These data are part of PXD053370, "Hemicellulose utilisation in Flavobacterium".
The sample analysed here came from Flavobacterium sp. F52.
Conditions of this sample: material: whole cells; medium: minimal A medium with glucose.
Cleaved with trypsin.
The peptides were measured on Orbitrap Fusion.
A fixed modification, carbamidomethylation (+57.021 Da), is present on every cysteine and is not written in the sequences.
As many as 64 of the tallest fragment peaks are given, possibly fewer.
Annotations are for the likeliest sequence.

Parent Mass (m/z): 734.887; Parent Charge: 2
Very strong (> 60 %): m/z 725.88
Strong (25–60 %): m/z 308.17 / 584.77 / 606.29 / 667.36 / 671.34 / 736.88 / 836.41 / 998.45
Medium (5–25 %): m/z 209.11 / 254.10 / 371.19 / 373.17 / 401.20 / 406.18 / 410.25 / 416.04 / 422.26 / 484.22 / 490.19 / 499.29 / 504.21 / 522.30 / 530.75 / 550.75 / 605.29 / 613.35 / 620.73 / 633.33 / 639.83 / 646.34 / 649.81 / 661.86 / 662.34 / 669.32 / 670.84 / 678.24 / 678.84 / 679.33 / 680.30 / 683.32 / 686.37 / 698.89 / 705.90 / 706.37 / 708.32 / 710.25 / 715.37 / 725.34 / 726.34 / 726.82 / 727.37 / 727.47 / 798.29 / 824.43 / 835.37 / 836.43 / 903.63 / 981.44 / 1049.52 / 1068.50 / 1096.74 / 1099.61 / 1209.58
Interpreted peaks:
209.11  b2+
308.17  b3+
522.30  b5+
605.29  b11++
646.34  y5+
725.88  precursor-H2O++
1209.58  b11+
Leading candidate: HAVITSVDRDDLK (favoured, 65%) or HAVITSVDRDDIK (outside chance, 25%)
Neutral mass: 1467.759 Da